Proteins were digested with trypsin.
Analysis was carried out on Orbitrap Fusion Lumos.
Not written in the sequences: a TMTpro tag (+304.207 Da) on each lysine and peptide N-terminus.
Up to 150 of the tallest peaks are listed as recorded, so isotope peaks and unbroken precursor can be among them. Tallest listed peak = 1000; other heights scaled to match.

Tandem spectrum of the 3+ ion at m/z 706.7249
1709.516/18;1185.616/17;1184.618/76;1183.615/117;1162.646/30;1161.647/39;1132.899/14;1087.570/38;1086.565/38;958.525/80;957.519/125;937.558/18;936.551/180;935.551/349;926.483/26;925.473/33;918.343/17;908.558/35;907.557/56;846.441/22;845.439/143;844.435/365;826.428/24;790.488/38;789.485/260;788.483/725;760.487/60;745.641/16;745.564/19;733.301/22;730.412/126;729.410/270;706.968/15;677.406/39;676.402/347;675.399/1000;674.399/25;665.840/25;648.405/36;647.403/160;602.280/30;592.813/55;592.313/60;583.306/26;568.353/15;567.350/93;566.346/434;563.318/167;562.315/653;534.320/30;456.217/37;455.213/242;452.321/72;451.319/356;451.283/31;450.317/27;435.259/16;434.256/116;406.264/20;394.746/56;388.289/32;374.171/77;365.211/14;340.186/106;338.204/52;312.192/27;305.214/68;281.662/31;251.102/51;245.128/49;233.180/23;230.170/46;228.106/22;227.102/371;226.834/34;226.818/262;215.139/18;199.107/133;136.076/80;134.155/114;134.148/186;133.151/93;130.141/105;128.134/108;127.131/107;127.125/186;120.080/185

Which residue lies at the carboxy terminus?
K = lysine.

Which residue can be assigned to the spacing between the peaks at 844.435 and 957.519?
The difference is 113.084, which corresponds to leucine or isoleucine (L/I), residue mass 113.084.

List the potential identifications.
EQIIFPEIDYDK
How sure: almost certain
Lower-ranked matches: -

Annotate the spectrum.
451.319 = y1 | 566.346 = y2 | 729.410 = y3 | 365.211 = y3^2 | 844.435 = y4 | 957.519 = y5 | 1086.565 = y6 | 1183.615 = y7 | 592.313 = y7^2 | 665.840 = y8^2 | 434.256 = b1 | 562.315 = b2 | 675.399 = b3 | 788.483 = b4 | 935.551 = b5 | 1161.647 = b7 | 826.428 = y4-18 | 583.306 = y7-18^2 | 406.264 = a1 | 534.320 = a2 | 647.403 = a3 | 760.487 = a4 | 907.557 = a5 | 199.107 = int. PE-28 | 227.102 = int. PE | 245.128 = int. FP | 340.186 = int. PEI | 374.171 = int. FPE | 455.213 = int. PEID | 733.301 = int. PEIDYD | 120.080 = imm(F) | 136.076 = imm(Y) | 305.214 = intact tag | 127.125 = reporter | 127.131 = reporter | 128.134 = reporter | 130.141 = reporter | 133.151 = reporter | 134.148 = reporter | 134.155 = reporter | 228.106 = int. PE M+1 | 435.259 = b1 M+1 | 452.321 = y1 M+1 | 456.217 = int. PEID M+1 | 563.318 = b2 M+1 | 567.350 = y2 M+1 | 568.353 = y2 M+2 | 592.813 = y7^2 M+1 | 648.405 = a3 M+1 | 676.402 = b3 M+1 | 677.406 = b3 M+2 | 730.412 = y3 M+1 | 789.485 = b4 M+1 | 790.488 = b4 M+2 | 845.439 = y4 M+1 | 846.441 = y4 M+2 | 908.558 = a5 M+1 | 936.551 = b5 M+1 | 937.558 = b5 M+2 | 958.525 = y5 M+1 | 1087.570 = y6 M+1 | 1162.646 = b7 M+1 | 1184.618 = y7 M+1 | 1185.616 = y7 M+2

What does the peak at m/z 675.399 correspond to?
m/z 675.399: b3, the first 3 residues (EQI), charge 1+.

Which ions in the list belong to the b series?
b1, b2, b3, b4, b5 and b7.

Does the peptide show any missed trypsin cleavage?
None present.

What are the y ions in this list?
y1, y2, y3, y4, y5, y6, y7 and y8.